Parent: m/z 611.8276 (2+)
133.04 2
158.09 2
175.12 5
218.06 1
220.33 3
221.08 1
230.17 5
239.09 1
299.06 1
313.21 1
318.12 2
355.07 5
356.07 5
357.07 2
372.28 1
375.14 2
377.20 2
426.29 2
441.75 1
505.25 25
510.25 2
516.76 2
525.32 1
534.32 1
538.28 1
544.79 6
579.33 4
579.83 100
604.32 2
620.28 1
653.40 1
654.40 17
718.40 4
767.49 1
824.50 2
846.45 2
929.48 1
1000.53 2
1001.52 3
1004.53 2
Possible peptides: {"(+229.16)-M(+15.99)LLDLGC(+57.02)R": "confident"}
Modified residues: a TMT 6/10/11-plex tag on the N-terminus, oxidation on M1 and carbamidomethylation on C7
Calculated mass: 1221.6413 Da
Intensity explained: 77%
Cleavages seen: 4 of 7
Residues the ladder does not order: L5-C7
Assignments:
133.04 2 <imm C(cam)>
158.09 2 <y(1)-NH3>
175.12 5 <y(1)>
218.06 1 <?>
220.33 3 <?>
221.08 1 <?>
230.17 5 <whole tag>
239.09 1 <?>
299.06 1 <?>
313.21 1 <?>
318.12 2 <y(2)-NH3>
355.07 5 <?>
356.07 5 <?>
357.07 2 <?>
372.28 1 <?>
375.14 2 <y(3)-NH3>
377.20 2 <b(1)>
426.29 2 <b(2)-CH4SO>
441.75 1 <?>
505.25 25 <y(4)>
510.25 2 <?>
516.76 2 <?>
525.32 1 <?>
534.32 1 <?>
538.28 1 <?>
544.79 6 <?>
579.33 4 <?>
579.83 100 <parent-CH4SO++>
604.32 2 <?>
620.28 1 <y(5)>
653.40 1 <?>
654.40 17 <b(4)-CH4SO>
718.40 4 <b(4)>
767.49 1 <b(5)-CH4SO>
824.50 2 <b(6)-CH4SO>
846.45 2 <y(7)>
929.48 1 <?>
1000.53 2 <?>
1001.52 3 <?>
1004.53 2 <?>

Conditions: Organism: Oceanidesulfovibrio marinus. Sample details: run type: fraction series; strain: CS1; material: cells. Cleavage enzyme: trypsin. MS/MS on Q Exactive Plus, fragmentation by HCD.